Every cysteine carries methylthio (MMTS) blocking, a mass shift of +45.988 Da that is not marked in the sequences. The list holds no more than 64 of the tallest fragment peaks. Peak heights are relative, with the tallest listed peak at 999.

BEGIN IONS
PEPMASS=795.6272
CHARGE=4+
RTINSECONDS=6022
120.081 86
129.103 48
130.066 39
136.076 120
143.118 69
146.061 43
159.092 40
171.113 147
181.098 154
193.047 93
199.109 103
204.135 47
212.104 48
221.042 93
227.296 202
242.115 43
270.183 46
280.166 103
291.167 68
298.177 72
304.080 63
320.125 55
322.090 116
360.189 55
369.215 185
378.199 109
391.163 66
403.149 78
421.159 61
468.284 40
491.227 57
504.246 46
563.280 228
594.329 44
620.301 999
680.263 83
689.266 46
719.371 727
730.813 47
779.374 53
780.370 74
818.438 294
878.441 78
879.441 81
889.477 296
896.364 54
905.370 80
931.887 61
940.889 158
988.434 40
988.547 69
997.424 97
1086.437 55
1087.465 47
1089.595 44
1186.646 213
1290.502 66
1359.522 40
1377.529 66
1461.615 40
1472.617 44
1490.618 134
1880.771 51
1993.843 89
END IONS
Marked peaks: 204.135: y2 | 291.167: y3 | 378.199: y4 | 563.280: y6 | 620.301: y7 | 719.371: y8 | 360.189: y8(2+) | 818.438: y9 | 889.477: y10 | 988.547: y11 | 1089.595: y12 | 1186.646: y13 | 221.042: b2 | 322.090: b3 | 421.159: b4 | 1086.437: b11 | 1290.502: b13 | 1377.529: b14 | 689.266: b14(2+) | 1490.618: b15 | 905.370: b17(2+) | 1880.771: b18 | 940.889: b18(2+) | 1993.843: b19 | 997.424: b19(2+) | 129.103: y1-H2O | 304.080: b3-H2O | 403.149: b4-H2O | 1359.522: b14-H2O | 680.263: b14-H2O(2+) | 896.364: b17-H2O(2+) | 931.887: b18-H2O(2+) | 1087.465: b21-H2O(2+) | 193.047: a2 | 143.118: internal LG-CO | 171.113: internal LG | 181.098: internal PT-H2O | 199.109: internal PT | 270.183: internal VLG | 280.166: internal PTV-H2O | 298.177: internal PTV | 320.125: internal W[Trp->Kynurenin]E | 369.215: internal PTVA | 391.163: internal W[Trp->Kynurenin]EA | 468.284: internal PTVAV | 504.246: internal LW[Trp->Kynurenin]EA | 159.092: imm(W)
Candidates:
1. ACTVLGDHGGEGM[Oxidation]SLW[Trp->Kynurenin]EALPTVAVVGGQSSGK - 85%
Calculated monoisotopic mass: 3178.4733 Da
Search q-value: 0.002
Source protein: Phragmoplastin DRP1C (DRP1C, Q8LF21)
Residues whose order the peaks leave open: A1-C2, L5-E11, G12-M13, W16-E17, G27-Q28, G31-K32

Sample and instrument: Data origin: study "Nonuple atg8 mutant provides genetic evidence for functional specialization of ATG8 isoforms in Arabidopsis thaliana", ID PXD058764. Sample species: Arabidopsis thaliana. The sample: strain: Col-0; material: seedlings, 7-day-old; extract: streptavidin pull-down of biotinylated proteins, on-bead trypsin digest. The peptides result from digestion with trypsin. The fragmentation method was HCD, and the measurements were made on Orbitrap Exploris 480.